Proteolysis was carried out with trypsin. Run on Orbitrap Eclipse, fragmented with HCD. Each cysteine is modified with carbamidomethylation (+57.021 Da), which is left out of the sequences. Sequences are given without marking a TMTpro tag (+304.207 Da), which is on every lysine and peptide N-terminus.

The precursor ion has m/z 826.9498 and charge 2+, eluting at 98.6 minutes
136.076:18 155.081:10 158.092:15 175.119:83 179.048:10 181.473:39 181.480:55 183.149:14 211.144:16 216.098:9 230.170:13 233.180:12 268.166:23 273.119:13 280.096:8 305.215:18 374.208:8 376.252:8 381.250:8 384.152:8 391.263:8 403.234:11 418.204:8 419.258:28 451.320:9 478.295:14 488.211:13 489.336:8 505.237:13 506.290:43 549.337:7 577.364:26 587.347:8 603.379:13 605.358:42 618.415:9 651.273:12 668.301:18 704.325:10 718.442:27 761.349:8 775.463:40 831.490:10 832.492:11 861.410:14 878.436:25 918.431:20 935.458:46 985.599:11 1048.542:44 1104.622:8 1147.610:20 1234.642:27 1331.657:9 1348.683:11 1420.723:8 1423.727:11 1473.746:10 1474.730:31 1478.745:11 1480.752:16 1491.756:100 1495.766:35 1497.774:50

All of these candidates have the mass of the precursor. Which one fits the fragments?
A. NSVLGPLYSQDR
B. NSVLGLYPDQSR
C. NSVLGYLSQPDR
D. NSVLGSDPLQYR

A. Matched b and y ions stand at 15 for A, 12 for B, 11 for C and 11 for D.

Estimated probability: 99%
Peak assignments: imm Y = 136.08; GP internal = 155.08; y1-NH3 = 158.09; y1 = 175.12; PL-CO internal = 183.15; PL internal = 211.14; SQ internal = 216.10; LGP internal = 268.17; y2-NH3 = 273.12; intact tag = 305.22; PLY internal = 374.21; LGPL internal = 381.25; a1 = 391.26; y3 = 418.20; b1 = 419.26; a2 = 478.30; y4-NH3 = 488.21; y4 = 505.24; b2 = 506.29; a3 = 577.36; b3-H2O = 587.35; b3 = 605.36; y5-NH3 = 651.27; y5 = 668.30; PLYSQD internal = 704.33; b4 = 718.44; b5 = 775.46; y7-NH3 = 861.41; y7 = 878.44; y8-NH3 = 918.43; y8 = 935.46; b7 = 985.60; y9 = 1048.54; y10 = 1147.61; y11 = 1234.64